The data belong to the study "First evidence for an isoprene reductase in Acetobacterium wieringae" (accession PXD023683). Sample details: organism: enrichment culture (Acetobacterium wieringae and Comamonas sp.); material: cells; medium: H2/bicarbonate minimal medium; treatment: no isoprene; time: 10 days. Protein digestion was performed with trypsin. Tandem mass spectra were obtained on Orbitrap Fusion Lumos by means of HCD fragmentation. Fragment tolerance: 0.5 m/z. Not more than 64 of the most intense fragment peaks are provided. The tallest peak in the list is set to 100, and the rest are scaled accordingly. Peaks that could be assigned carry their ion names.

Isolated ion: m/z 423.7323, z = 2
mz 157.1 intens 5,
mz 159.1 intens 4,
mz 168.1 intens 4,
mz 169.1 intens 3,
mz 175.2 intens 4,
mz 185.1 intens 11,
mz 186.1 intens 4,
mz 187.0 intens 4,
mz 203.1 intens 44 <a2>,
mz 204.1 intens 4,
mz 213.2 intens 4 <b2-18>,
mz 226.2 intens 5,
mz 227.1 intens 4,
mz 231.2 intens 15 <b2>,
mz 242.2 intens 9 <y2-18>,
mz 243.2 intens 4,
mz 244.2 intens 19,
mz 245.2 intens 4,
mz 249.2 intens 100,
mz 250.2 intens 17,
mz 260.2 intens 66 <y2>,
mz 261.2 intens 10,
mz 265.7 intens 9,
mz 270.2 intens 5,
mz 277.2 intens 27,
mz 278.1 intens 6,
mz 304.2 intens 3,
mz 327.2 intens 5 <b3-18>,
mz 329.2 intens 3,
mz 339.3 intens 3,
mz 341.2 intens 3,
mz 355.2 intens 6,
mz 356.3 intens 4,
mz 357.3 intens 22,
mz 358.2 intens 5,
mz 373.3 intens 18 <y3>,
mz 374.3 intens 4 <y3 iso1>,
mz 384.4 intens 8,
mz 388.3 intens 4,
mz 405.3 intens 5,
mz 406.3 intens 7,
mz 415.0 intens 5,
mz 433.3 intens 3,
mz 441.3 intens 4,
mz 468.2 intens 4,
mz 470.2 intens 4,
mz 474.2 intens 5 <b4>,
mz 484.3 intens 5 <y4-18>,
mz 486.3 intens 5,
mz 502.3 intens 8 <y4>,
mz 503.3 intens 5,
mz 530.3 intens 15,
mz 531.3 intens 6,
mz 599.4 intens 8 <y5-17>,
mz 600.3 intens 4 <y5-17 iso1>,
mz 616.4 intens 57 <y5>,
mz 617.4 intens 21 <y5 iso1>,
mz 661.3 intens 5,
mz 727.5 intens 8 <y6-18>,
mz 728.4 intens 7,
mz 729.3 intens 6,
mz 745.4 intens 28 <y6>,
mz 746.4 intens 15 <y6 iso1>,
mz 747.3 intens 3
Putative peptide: TENELLK [90%]
Modifications: none | Molecular formula: C36H63N9O14 | Monoisotopic mass: 845.4494 Da | Matched intensity: 45% | Cleavages seen: 5 of 6 | Stretches of unproven order: L6-K7